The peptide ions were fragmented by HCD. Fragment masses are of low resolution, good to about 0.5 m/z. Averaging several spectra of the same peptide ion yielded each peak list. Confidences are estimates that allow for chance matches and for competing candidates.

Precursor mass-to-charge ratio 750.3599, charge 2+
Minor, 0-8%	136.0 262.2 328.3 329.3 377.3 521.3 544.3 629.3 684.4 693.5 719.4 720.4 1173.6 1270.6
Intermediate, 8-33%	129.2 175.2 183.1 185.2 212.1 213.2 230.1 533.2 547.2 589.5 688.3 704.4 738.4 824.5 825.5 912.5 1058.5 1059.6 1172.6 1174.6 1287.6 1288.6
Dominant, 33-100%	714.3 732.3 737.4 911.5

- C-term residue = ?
  Arginine, symbol R.

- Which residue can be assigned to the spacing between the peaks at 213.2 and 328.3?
  The gap comes to 115.1. The residue that fits is aspartate (D), residue mass 115.0.

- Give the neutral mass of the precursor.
  Neutral mass: 1498.705 Da; formula: (m/z − 1.00728) × 2.

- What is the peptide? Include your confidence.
  LVDNFSSPGSSFSR
Estimated confidence: 0.99
Alternatives: n/a

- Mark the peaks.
  175.2: y1, 185.2: a2, 213.2: b2, 262.2: y2, 328.3: b3, 589.5: b5, 719.4: y7-H2O, 720.4: y7-NH3, 737.4: y7, 738.4: y7 iso1, 824.5: y8, 825.5: y8 iso1, 911.5: y9, 912.5: y9 iso1, 1058.5: y10, 1059.6: y10 iso1, 1172.6: y11, 1173.6: y11 iso1, 1270.6: y12-NH3, 1287.6: y12, 1288.6: y12 iso1

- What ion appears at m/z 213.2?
  m/z 213.2 is due to b2, that is, the first 2 residues (LV), charge 1+.

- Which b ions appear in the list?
  b2, b3 and b5.

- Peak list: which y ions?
  y1, y2, y7, y8, y9, y10, y11 and y12.